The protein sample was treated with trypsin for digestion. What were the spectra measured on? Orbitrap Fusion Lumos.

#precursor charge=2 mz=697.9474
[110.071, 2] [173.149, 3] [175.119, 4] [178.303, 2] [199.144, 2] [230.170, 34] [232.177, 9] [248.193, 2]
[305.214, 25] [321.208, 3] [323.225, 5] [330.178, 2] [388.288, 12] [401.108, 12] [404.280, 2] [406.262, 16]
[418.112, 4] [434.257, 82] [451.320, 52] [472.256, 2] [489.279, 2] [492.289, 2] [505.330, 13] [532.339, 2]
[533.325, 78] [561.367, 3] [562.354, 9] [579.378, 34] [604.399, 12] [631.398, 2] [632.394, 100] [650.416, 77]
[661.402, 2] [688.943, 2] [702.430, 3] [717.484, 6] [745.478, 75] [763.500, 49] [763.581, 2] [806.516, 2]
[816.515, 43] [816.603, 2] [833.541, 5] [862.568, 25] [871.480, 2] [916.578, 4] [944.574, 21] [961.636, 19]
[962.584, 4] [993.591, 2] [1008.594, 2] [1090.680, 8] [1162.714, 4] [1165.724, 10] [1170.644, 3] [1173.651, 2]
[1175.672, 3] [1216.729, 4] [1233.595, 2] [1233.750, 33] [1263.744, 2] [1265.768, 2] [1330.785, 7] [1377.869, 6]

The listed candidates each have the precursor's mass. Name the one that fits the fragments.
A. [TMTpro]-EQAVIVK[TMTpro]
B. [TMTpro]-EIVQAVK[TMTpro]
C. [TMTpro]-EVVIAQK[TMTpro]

[TMTpro]-EVVIAQK[TMTpro] (C). Number of matched b and y ions: 4 for A, 4 for B and 12 for C.

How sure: 0.99
Fragment annotation: {"199.144": "internal VV", "305.214": "cleaved tag", "406.262": "a1", "434.257": "b1", "451.320": "y1", "505.330": "a2", "533.325": "b2", "561.367": "y2-H2O", "562.354": "y2-NH3", "579.378": "y2", "604.399": "a3", "632.394": "b3", "650.416": "y3", "688.943": "parent-H2O++", "717.484": "a4", "745.478": "b4", "763.500": "y4", "816.515": "b5", "862.568": "y5", "916.578": "a6", "944.574": "b6", "961.636": "y6"}